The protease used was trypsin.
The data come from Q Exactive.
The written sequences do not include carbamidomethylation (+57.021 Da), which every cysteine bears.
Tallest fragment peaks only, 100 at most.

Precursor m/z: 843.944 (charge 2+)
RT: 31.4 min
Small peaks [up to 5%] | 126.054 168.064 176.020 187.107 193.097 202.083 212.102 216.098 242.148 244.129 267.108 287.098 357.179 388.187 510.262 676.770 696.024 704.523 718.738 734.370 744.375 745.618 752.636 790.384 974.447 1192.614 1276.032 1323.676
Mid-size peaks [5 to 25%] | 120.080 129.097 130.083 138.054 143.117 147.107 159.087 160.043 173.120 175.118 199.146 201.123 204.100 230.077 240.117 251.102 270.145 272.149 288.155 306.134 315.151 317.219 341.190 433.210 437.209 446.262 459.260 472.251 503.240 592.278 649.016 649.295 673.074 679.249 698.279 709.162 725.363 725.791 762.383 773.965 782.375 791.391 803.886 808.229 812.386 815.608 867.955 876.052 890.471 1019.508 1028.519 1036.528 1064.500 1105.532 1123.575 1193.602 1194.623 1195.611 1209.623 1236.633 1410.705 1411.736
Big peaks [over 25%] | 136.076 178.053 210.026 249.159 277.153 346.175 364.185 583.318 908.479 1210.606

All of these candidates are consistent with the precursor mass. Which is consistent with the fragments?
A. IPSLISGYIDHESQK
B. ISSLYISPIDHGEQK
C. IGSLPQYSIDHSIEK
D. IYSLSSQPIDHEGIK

(D)

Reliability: 99%
Identified fragments: 317.219 y3; 446.262 y4; 583.318 y5; 908.479 y8; 1036.528 y9; 1123.575 y10; 1210.606 y11; 1323.676 y12; 1410.705 y13; 277.153 b2; 364.185 b3; 890.471 y8-H2O; 1019.508 y9-NH3; 510.262 y9-NH3 2+; 1192.614 y11-H2O; 1193.602 y11-NH3; 346.175 b3-H2O; 459.260 b4-H2O; 762.383 b14-NH3 2+; 249.159 a2; 201.123 int SL; 216.098 int SQ; 251.102 int YS; 267.108 int HE; 270.145 int SLS-H2O; 288.155 int SLS; 437.209 int HEGI; 649.295 int PIDHEG; 136.076 immonium Y